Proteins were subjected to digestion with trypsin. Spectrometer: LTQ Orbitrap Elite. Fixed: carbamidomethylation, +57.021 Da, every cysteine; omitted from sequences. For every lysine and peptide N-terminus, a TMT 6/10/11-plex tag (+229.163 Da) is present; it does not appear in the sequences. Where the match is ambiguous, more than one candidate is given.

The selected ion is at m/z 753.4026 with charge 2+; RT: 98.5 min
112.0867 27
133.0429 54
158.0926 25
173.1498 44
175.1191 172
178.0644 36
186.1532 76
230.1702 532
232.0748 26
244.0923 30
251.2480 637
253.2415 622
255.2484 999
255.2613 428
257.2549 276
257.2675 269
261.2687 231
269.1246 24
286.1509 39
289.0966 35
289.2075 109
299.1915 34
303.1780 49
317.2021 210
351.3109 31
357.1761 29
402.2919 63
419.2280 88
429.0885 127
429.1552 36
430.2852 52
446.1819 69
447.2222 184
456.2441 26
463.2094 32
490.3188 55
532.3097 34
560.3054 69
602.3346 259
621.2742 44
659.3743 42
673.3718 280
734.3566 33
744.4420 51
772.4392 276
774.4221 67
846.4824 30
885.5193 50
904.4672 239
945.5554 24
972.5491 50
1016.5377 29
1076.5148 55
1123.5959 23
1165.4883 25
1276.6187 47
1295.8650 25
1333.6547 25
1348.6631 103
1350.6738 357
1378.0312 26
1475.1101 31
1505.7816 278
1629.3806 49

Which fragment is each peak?
* 175.1191 = y1
* 303.1780 = y2
* 463.2094 = y3
* 621.2742 = y5
* 734.3566 = y6
* 904.4672 = y8
* 1076.5148 = y10
* 317.2021 = b1
* 430.2852 = b2
* 602.3346 = b4
* 673.3718 = b5
* 772.4392 = b6
* 885.5193 = b7
* 972.5491 = b8
* 158.0926 = y1-NH3
* 286.1509 = y2-NH3
* 446.1819 = y3-NH3
* 289.2075 = a1
* 402.2919 = a2
* 744.4420 = a6
* 244.0923 = int(GDA)
* 357.1761 = int(IGDA)
* 112.0867 = imm(R-NH3)
* 133.0429 = imm(C(cam))
* 230.1702 = whole tag

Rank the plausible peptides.
SIGDAVLSACQR 99%

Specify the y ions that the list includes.
y1, y2, y3, y5, y6, y8 and y10.